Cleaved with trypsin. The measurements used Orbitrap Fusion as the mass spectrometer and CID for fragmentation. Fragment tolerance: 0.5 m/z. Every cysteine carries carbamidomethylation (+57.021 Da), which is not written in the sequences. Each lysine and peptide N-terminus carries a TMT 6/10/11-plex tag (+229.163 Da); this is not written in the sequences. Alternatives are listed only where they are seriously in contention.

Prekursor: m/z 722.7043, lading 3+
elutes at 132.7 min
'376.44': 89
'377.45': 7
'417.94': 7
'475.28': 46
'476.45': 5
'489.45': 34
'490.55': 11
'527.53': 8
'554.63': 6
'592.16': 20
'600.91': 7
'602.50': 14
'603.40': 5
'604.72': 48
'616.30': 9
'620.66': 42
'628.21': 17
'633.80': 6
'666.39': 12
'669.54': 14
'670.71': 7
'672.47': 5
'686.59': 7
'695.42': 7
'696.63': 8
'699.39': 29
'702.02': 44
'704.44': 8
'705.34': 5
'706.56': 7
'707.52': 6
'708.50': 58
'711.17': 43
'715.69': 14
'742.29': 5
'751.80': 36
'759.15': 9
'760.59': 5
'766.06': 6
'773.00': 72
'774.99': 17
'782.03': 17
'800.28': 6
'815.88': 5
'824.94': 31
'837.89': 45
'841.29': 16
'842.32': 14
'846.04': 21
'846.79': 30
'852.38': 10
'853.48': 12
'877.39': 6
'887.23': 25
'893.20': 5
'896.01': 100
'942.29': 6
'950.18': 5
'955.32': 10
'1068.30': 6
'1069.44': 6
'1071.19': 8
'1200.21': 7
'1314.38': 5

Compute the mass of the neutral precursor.
Take the m/z, subtract 1.00728, multiply what remains by 3, and you get 2165.091 Da.

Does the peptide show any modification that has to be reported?
Modifications to report: none.

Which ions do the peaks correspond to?
376.44	y1 +K
475.28	y2 +V
604.72	y3 +E
751.80	y4 +F
600.91	b8++
708.50	b10++ +NT
782.03	b11++ +F
846.79	b12++ +E
896.01	b13++ +V
527.53	b7-H2O++
592.16	b8-H2O++
699.39	b10-H2O++
773.00	b11-H2O++
887.23	b13-H2O++
377.45	y1 M+1
476.45	y2 M+1

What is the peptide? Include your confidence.
DYSFVTEENTFEVK (confidence 99%)

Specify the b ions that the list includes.
b8, b10, b11, b12 and b13.